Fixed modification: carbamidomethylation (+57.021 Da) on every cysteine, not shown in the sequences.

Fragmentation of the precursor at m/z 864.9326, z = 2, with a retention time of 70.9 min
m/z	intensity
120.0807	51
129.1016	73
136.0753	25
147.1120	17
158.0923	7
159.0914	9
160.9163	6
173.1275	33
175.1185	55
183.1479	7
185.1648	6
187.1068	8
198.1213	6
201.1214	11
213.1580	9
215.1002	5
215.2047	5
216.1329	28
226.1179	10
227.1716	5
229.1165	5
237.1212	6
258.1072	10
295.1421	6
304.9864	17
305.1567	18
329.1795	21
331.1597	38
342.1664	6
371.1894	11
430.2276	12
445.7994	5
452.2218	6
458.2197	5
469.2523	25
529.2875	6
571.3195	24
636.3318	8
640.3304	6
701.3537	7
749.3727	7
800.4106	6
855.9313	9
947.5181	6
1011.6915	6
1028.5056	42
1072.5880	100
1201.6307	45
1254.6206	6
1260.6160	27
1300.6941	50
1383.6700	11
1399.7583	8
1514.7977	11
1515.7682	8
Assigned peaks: y1 (175.1185) | y3 (469.2523) | y8 (1028.5056) | y10++ (636.3318) | b2 (201.1214) | b3 (329.1795) | b4 (458.2197) | b6 (701.3537) | b11 (1260.6160) | y1-NH3 (158.0923) | y2-NH3 (305.1567) | y3-NH3 (452.2218) | y10-NH3 (1254.6206) | y11-NH3 (1383.6700) | a2 (173.1275) | a4 (430.2276) | precursor-H2O++ (855.9313) | internal-LQE (371.1894) | Imm-F (120.0807)
Best hit: SLQESRPFSVEFFR (0.90)
Elemental formula: C79H117N21O23; Calculated mass: 1727.8631 Da; Error: -7.2 ppm; Explained intensity: 38%; Order not fixed by the main ion series: S1-L2, S5-R6, P7-E11

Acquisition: The sample analysed here came from Mus musculus. Conditions of this sample: material: male germ cells; fraction: fraction 4. The sample was digested using trypsin. The peptide ions were fragmented by HCD; the mass spectrometer was Q Exactive HF.